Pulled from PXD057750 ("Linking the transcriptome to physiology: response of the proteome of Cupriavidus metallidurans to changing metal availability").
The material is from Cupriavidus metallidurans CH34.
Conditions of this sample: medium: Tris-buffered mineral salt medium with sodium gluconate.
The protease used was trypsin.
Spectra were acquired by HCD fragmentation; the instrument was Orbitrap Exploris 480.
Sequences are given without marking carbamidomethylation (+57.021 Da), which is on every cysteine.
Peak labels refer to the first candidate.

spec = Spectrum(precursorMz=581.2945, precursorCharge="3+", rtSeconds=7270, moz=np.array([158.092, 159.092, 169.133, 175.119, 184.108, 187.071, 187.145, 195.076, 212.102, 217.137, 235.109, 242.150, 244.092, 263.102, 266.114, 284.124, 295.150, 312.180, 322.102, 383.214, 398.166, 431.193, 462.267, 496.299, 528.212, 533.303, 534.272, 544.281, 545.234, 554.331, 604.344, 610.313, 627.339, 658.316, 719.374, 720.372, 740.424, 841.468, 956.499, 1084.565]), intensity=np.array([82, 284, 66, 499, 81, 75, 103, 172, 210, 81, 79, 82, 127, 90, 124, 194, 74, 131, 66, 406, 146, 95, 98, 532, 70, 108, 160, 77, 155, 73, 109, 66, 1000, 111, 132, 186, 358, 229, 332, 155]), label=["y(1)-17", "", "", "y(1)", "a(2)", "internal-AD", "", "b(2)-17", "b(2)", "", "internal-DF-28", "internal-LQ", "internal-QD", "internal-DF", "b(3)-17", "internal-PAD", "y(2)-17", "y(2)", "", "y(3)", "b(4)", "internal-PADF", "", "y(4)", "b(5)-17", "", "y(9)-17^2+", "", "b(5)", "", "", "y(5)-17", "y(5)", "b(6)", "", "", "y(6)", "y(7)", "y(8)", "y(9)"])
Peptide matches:
- NPADFLQDTIMLAHR (0.99)
Mods: none
Precursor mass error: -0.0 ppm
Share of listed intensity explained: 81%
Bonds covered: 12 of 14